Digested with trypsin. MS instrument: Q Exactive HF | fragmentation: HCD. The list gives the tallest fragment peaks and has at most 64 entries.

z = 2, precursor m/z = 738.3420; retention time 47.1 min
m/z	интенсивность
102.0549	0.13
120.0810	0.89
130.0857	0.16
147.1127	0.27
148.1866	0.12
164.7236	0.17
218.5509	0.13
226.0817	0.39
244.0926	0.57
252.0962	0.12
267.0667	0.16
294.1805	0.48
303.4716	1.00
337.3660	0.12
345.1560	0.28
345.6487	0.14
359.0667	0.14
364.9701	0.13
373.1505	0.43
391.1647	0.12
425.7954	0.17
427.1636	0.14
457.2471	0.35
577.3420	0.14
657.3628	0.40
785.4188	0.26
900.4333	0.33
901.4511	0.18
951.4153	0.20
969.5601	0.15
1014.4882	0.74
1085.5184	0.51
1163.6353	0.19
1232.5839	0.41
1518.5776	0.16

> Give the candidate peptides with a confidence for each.
1. ENFANDQSLYFK | 99%

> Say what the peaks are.
147.1127 y1
294.1805 y2
457.2471 y3
657.3628 y5
785.4188 y6
900.4333 y7
1014.4882 y8
1085.5184 y9
1232.5839 y10
244.0926 b2
391.1647 b3
130.0857 y1-NH3
226.0817 b2-H2O
373.1505 b3-H2O
102.0549 a1
120.0810 imm F

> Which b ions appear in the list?
b2 and b3.

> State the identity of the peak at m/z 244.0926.
Identity of m/z 244.0926: b2 - the first 2 residues (EN), charge 1+.

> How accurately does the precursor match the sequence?
Theoretical m/z 738.3437; mass error -2.3 ppm.

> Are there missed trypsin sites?
There are none.